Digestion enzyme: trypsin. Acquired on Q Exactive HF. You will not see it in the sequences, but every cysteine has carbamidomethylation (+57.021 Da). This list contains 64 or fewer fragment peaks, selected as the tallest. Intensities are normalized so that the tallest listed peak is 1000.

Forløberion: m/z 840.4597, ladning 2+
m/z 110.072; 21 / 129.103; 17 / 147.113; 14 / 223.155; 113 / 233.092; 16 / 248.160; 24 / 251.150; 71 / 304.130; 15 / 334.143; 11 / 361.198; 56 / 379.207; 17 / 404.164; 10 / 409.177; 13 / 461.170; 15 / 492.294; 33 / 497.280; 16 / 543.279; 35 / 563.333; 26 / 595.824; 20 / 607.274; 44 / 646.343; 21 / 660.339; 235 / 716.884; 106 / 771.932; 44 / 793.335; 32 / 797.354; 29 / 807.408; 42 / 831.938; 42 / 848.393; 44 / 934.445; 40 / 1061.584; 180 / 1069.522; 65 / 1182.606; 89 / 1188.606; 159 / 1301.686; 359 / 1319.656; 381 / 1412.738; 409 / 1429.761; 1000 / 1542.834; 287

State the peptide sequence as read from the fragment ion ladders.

Charge 2+ and m/z 840.4597 put the neutral mass of the precursor at 1678.905 Da.

y fragments, read from the C-terminus, starting with one water and one proton (19.018):
y1 147.113: +128.095 = K
y2 248.160: +101.047 = T
y(n) 848.393: +600.233 = residues left unassigned
y(n) 1188.606: +340.213 = residues left unassigned
y(n) 1301.686: +113.080 = L/I
y(n) 1429.761: +128.075 = Q
y(n) 1542.834: +113.073 = L/I
Step from the final y ion to the whole peptide (MH+): 137.08 = H

b ions, from the N-terminus, starting at a proton (1.007):
b2 251.150: +250.143 = possibly H + L/I
b3 379.207: +128.057 = Q
b4 492.294: +113.087 = L/I
b5 563.333: +71.039 = A
b(n) 1061.584: +498.251 = residues left unassigned
b(n) 1319.656: +258.072 = a mass that would fit E + E
What remains between the final b ion and the whole peptide (MH+, less water)? 342.25 = residues left unassigned

Between the cleavages of b 563.333 and y 848.393, by the precursor mass: 269.19 = possibly L/I + R
Between the cleavages of b 1061.584 and y 848.393, by the precursor mass: 229.06 = possibly D + N
Between the cleavages of b 1319.656 and y 248.160, by the precursor mass: 113.10 = L/I

Partial sequence: HLQLA[269.19][229.06][258.072]LTK. L stands for leucine or isoleucine, which have the same mass.

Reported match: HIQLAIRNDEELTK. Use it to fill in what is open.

IR weighs 269.185, for the gap of 269.19.
ND weighs 229.070, for the gap of 229.06.
EE weighs 258.085, for the gap of 258.072.
The whole peptide comes to 1678.900 Da, against 1678.905 measured.

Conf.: almost certain
Identified fragments: imm. H at 110.072, y1-H2O at 129.103, y1 at 147.113, a2 at 223.155, y2 at 248.160, b2 at 251.150, b3-H2O at 361.198, b3 at 379.207, b4 at 492.294, b5 at 563.333, b10++ at 595.824, b11++ at 660.339, b12++ at 716.884, y13++ at 771.932, prec-NH3++ at 831.938, y7 at 848.393, b9 at 1061.584, y10 at 1188.606, y11 at 1301.686, b11 at 1319.656, y12-NH3 at 1412.738, y12 at 1429.761, y13 at 1542.834